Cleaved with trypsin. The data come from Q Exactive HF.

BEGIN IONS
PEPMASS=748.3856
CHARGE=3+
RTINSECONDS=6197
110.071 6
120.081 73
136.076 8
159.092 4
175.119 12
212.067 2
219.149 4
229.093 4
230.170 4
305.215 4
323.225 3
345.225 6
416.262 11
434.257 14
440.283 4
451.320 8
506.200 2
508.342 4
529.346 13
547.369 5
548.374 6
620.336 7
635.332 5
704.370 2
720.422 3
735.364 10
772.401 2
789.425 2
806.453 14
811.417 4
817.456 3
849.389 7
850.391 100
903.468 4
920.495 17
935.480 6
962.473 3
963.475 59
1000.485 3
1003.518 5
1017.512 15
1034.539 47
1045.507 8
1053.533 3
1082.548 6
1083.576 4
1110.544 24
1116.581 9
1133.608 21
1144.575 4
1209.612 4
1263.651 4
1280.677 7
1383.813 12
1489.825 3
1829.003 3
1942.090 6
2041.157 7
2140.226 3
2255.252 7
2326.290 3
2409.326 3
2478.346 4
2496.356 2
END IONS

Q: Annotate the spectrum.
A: 175.119: y1 +R, 345.225: y3 +AV, 416.262: y4 +A, 529.346: y5 +L, 806.453: y7 +NY, 920.495: y8 +N, 1034.539: y9 +N, 1133.608: y10 +V, 1280.677: y11 +F, 434.257: b1 +(tmtpro)-E, 620.336: b2 +W, 735.364: b3 +D, 850.391: b4 +D, 963.475: b5 +L, 1110.544: b6 +F, 1209.612: b7 +V, 789.425: y7-NH3, 903.468: y8-NH3, 1017.512: y9-NH3, 1116.581: y10-NH3, 1263.651: y11-NH3, 935.480: a5, 1082.548: a6, 229.093: internal NN, 506.200: internal NNNY, 120.081: imm(F), 136.076: imm(Y), 159.092: imm(W), 305.215: tag ion

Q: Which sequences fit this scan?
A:
1. (tmtpro)-EWDDLFVNNNYLAAVR 0.99

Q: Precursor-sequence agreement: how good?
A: The calculated m/z equals 748.3854; accordingly, the error equals +0.3 ppm.

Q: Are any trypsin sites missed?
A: No, none.